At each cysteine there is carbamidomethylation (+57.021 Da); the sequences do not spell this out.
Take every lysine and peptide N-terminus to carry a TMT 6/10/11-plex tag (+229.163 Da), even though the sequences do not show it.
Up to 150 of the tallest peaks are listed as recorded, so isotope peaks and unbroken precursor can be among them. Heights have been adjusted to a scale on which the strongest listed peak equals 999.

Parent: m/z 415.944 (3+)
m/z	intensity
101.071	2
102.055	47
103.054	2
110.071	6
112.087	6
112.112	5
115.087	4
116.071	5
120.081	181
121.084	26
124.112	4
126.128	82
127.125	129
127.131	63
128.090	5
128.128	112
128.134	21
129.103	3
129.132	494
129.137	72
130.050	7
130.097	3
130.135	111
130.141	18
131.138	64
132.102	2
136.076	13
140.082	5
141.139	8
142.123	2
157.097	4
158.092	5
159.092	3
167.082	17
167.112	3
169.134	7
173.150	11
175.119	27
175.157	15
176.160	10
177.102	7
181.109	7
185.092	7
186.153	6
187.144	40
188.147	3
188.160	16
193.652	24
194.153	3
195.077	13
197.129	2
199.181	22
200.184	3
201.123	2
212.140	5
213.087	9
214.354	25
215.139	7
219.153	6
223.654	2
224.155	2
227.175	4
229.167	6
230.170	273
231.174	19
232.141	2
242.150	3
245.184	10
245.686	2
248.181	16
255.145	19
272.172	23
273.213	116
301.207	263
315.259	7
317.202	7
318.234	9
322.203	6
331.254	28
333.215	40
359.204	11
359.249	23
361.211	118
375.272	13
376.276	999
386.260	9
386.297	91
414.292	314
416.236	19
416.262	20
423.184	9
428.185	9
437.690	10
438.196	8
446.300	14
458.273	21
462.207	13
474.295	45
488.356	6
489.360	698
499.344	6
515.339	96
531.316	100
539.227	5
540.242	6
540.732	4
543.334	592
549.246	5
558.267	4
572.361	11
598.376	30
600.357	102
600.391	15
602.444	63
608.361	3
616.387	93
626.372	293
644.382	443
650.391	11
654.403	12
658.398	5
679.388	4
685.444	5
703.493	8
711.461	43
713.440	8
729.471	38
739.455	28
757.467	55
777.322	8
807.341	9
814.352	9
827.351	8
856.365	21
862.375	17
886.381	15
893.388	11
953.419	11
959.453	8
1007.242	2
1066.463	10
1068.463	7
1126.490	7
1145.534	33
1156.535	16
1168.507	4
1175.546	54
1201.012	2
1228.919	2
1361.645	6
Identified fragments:
- 102.055: imm(E)
- 126.128: tag reporter
- 127.125: tag reporter
- 127.131: tag reporter
- 128.128: tag reporter
- 128.134: tag reporter
- 129.132: tag reporter
- 129.137: tag reporter
- 130.135: tag reporter
- 130.141: tag reporter
- 131.138: tag reporter
- 187.144: TL-CO internal
- 188.147: TL-CO internal M+1
- 197.129: TL-H2O internal
- 199.181: LI-CO internal
- 200.184: LI-CO internal M+1
- 215.139: TL internal
- 227.175: LI internal
- 230.170: tag ion
- 231.174: tag ion M+1
- 245.184: y2^2
- 245.686: y2^2 M+1
- 273.213: a1
- 301.207: b1
- 359.249: y1-NH3
- 376.276: y1
- 386.297: a2
- 414.292: b2
- 489.360: y2
- 515.339: a3
- 543.334: b3
- 602.444: y3
- 616.387: a4
- 626.372: b4-H2O
- 644.382: b4
- 703.493: y4
- 729.471: a5
- 739.455: b5-H2O
- 757.467: b5
Best candidate: AIETLIK
Estimated confidence: toss-up
Not ruled out: ALETLIK, toss-up
These differ only by I and L, which have the same mass.

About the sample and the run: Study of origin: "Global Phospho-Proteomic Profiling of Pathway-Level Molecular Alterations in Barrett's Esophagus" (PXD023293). Taxonomy: Homo sapiens. Conditions of this sample: material: esophageal biopsy; multiplexed: Barrett's esophagus, paired adjacent normal and non-Barrett's control biopsies. The proteins underwent trypsin digestion. Measurements were performed with Q Exactive HF-X as the instrument. Fragment m/z values are singly charged equivalents where a charge could be assigned, and as recorded otherwise.